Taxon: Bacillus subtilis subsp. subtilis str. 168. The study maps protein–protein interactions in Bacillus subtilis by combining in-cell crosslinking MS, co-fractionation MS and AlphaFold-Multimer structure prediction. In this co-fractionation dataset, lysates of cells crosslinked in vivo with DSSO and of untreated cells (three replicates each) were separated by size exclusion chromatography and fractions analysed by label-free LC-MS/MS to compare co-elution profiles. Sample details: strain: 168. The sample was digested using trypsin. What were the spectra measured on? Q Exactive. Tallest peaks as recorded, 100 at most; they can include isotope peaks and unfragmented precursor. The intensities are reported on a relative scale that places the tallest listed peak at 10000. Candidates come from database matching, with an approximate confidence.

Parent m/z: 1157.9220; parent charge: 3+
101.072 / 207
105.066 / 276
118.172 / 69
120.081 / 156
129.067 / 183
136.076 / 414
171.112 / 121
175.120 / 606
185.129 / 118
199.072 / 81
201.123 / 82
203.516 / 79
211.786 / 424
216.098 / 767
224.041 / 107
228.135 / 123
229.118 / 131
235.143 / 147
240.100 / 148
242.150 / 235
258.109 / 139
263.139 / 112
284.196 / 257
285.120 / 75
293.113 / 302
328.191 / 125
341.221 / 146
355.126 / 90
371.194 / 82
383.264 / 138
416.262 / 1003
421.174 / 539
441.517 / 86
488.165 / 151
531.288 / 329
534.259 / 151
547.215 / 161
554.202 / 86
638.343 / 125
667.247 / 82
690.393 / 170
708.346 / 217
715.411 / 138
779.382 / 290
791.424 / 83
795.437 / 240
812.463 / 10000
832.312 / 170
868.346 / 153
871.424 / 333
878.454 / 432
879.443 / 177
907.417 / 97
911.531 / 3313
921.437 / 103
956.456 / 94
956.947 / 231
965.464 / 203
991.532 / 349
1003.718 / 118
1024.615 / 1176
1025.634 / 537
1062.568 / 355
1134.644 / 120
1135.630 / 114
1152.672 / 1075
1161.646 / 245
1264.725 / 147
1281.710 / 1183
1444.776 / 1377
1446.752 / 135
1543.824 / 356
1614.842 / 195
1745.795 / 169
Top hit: SQSSNDTFPTAMHVAAVLAVYEQLVPALDQLR
Estimated confidence: 0.90
Modifications: none | Theoretical neutral mass: 3470.7504 Da | Backbone bonds with an ion: 11 of 31 | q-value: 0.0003 | Precursor neutral mass: 3470.744 Da
Identified fragments:
* 812.463 = y7
* 911.531 = y8
* 1444.776 = y12
* 1281.710 = y11
* 1024.615 = y9
* 1152.672 = y10
* 416.262 = y3
* 216.098 = b2
* 175.120 = y1
* 421.174 = int. YEQ
* 136.076 = imm(Y)
* 531.288 = y4
* 293.113 = int. YE
* 284.196 = int. AVL
* 795.437 = y7-NH3
* 242.150 = int. QL
* 101.072 = imm(Q)
* 120.081 = imm(F)
* 534.259 = int. YEQL
* 240.100 = int. EQ-H2O
* 235.143 = int. VY-CO
* 258.109 = int. EQ
* 383.264 = int. VLAV
* 715.411 = y6
* 229.118 = int. LD
* 171.112 = int. VA
* 185.129 = int. LA
* 263.139 = int. VY
* 956.456 = b19-NH3²⁺
* 371.194 = int. EQL
* 201.123 = int. LD-CO
* 199.072 = b2-NH3
* 285.120 = b3-H2O